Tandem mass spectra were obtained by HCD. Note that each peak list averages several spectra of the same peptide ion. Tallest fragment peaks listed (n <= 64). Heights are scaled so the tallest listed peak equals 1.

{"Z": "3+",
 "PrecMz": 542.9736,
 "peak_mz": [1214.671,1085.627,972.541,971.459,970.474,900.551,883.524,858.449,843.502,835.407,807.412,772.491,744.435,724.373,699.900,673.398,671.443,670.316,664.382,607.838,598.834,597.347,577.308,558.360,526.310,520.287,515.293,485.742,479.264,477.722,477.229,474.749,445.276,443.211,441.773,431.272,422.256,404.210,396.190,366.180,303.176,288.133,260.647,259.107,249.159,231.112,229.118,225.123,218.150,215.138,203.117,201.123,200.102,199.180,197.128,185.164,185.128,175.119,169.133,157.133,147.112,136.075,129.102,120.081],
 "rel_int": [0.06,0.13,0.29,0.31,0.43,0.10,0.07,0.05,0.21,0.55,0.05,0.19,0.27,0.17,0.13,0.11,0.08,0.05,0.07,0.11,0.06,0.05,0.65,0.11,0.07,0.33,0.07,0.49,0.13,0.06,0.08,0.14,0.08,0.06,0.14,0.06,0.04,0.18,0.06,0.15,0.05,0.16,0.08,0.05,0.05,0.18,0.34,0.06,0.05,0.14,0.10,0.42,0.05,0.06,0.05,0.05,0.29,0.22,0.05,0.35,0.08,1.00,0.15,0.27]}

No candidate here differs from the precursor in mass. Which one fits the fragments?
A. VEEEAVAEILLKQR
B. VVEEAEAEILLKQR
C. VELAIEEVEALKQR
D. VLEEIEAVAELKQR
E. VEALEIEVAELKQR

E, sequence VEALEIEVAELKQR. Looking at matched b and y ions, we get 6 for A, 4 for B, 12 for C, 7 for D and 14 for E.

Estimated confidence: 0.99
Fragment matches: [(201.12, "a2"), (229.12, "b2"), (972.54, "y8"), (744.44, "y6"), (175.12, "y1"), (843.50, "y7"), (699.90, "y12^2+"), (1085.63, "y9"), (607.84, "y10^2+"), (673.40, "y5"), (664.38, "y11^2+"), (598.83, "y10-18^2+"), (431.27, "y3"), (1214.67, "y10"), (443.21, "internal EALE"), (303.18, "y2"), (422.26, "y7^2+")]